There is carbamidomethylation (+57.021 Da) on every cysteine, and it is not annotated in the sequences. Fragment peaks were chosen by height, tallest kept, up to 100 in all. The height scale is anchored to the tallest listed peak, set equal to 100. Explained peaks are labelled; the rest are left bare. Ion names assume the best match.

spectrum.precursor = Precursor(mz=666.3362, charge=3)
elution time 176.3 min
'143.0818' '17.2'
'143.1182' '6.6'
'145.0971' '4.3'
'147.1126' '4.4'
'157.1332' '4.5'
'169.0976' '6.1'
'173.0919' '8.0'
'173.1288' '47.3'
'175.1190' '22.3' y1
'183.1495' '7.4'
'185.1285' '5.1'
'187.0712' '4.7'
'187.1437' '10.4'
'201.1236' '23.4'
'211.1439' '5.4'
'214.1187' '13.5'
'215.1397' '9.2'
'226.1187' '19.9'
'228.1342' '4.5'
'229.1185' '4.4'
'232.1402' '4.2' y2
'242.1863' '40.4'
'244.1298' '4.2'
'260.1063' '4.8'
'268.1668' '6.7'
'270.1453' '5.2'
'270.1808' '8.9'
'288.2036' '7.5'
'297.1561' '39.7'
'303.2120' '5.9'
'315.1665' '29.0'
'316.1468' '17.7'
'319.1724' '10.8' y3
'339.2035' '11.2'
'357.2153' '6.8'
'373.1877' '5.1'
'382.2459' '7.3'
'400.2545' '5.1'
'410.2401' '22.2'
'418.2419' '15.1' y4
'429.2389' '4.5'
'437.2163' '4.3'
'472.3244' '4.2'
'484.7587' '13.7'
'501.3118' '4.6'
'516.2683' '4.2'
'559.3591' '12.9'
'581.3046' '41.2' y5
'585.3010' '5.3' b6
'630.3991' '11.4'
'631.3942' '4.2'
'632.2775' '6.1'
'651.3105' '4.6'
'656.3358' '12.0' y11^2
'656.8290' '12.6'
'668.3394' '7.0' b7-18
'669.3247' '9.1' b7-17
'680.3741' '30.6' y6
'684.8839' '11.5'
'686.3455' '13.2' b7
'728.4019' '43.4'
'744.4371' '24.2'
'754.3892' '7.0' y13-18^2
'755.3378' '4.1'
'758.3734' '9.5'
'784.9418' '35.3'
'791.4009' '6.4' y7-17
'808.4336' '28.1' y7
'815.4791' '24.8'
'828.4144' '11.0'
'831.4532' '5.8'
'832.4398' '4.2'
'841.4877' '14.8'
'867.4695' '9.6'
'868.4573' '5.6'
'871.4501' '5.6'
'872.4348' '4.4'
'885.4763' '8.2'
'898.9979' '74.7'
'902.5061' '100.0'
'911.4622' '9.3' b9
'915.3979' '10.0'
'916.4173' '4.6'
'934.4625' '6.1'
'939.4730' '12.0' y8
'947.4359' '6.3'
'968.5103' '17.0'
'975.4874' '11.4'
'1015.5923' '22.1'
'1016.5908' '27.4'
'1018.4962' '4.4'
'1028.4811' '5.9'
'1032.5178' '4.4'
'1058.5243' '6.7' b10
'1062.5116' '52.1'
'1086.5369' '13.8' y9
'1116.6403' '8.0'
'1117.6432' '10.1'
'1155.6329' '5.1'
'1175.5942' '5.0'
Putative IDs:
1) AGQTNLTPQFMQVYVSGR (confidence 0.99)
Formula: C87H137N25O27S
Precursor mass error: +1.6 ppm
Backbone bonds with an ion: 11 of 17
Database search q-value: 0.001
Observed mass: 1995.987 Da
Order not shown by the fragments: A1-L6, P8-Q9
Probable co-eluting peptide: AAATISANASAIIR/2 at m/z 665.38, with b2 (143.0818), b3 (214.1187), y2 (288.2036), b4 (315.1665), y4 (472.3244), y5 (559.3591), y7 (744.4371), y8 (815.4791), y9 (902.5061), y10 (1015.5923), y11 (1116.6403), b13 (1155.6329)

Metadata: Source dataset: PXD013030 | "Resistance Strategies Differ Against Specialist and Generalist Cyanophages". Sample conditions: organism: Synechococcus; treatment: cyanophage infection. Cleaved with trypsin. Instrument used: Q Exactive. Fragmentation used: HCD.